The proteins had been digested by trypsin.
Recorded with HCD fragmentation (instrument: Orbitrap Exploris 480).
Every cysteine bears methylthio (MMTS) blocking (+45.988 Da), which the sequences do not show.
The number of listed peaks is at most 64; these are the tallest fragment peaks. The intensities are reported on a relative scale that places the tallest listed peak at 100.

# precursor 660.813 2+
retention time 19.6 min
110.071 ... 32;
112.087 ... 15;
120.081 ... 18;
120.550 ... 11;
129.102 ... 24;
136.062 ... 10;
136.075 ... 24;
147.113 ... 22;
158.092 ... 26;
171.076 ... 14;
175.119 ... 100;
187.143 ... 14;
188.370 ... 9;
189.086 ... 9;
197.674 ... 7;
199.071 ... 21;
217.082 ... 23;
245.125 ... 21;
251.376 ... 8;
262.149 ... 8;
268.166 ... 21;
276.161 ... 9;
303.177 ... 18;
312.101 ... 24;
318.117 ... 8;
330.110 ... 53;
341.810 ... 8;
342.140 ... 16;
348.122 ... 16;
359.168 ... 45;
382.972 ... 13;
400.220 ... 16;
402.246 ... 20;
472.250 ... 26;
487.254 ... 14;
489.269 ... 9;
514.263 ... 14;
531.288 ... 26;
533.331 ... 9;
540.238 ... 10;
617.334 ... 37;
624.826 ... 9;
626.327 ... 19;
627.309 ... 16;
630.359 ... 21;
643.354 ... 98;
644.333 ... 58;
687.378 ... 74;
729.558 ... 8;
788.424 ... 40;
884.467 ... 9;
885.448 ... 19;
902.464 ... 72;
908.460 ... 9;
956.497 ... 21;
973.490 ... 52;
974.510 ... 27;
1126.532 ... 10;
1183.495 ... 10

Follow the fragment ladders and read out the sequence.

The precursor at m/z 660.813, charge 2+, has a neutral mass of 1319.611 Da.

y ions: C-terminus first, starting mass water plus a proton (19.018):
y1 175.119: +156.101 = R
y2 303.177: +128.058 = Q
y3 402.246: +99.069 = V
y4 531.288: +129.042 = E
y5 630.359: +99.071 = V
y6 687.378: +57.019 = G
y7 788.424: +101.046 = T
y8 902.464: +114.040 = N
Step from the final y ion to the whole peptide (MH+): 418.15 = an open gap

b series | from N-terminus | start H+ (1.007):
b2 217.082: +216.075 = maybe D + T, or E + S; order not shown
b3 348.122: +131.040 = M

Across the two ladders, b 348.122 to the complement of y 902.464: 71.04 = A

These singly charged ions give only part of the sequence: (216.075 Da)MANTGVEVQR.

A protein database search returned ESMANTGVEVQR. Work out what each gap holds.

ES accounts for the 216.075 gap (calc. 216.075).
The whole peptide comes to 1319.614 Da, against 1319.611 measured.

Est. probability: 99%
Fragment ions:
* 112.087 = imm. R-NH3
* 158.092 = y1-NH3
* 175.119 = y1
* 189.086 = a2
* 199.071 = b2-H2O
* 217.082 = b2
* 303.177 = y2
* 330.110 = b3-H2O
* 348.122 = b3
* 402.246 = y3
* 487.254 = y9²⁺
* 514.263 = y4-NH3
* 531.288 = y4
* 630.359 = y5
* 687.378 = y6
* 788.424 = y7
* 885.448 = y8-NH3
* 902.464 = y8